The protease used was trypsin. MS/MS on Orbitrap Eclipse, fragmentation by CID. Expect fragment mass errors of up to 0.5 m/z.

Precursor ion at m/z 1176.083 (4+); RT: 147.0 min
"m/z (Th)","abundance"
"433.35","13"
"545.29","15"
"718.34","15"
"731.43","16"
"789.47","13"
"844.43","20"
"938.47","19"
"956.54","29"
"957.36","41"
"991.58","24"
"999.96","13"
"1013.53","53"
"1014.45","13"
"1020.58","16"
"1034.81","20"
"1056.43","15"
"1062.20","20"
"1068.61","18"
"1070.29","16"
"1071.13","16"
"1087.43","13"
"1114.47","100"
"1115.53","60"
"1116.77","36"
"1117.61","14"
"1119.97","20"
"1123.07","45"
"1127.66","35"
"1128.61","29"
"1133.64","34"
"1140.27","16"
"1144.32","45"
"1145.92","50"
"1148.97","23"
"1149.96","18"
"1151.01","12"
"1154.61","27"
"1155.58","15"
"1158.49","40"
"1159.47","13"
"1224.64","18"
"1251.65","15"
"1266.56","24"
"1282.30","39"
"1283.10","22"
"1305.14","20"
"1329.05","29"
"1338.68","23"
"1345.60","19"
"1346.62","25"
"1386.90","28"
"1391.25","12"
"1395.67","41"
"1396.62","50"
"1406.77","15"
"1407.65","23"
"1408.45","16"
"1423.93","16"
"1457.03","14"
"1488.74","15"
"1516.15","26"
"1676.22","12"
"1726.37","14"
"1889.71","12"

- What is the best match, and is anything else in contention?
  #1 [+229.1629]-AEDEGIIC[+57.0215]VEGMAGGAVHIDYNC[+57.0215]VPSVIYTHPEVAWVGK[+229.1629], probability 99%

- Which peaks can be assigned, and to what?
  433.35 [y_2], 545.29 [b_3], 718.34 [y_4], 789.47 [y_5], 844.43 [b_6], 938.47 [y_22(3+)], 956.54 [y_15(2+)], 957.36 [b_7], 1013.53 [b_18(2+)], 1070.29 [b_19(2+)], 1114.47 [y_8], 1115.53 [y_8+i], 1127.66 [b_20(2+)], 1224.64 [y_19(2+)], 1251.65 [y_9], 1282.30 [y_20(2+)], 1305.14 [b_34(3+)], 1338.68 [y_21(2+)], 1345.60 [b_10], 1395.67 [b_24(2+)], 1407.65 [y_22(2+)], 1457.03 [y_23(2+)]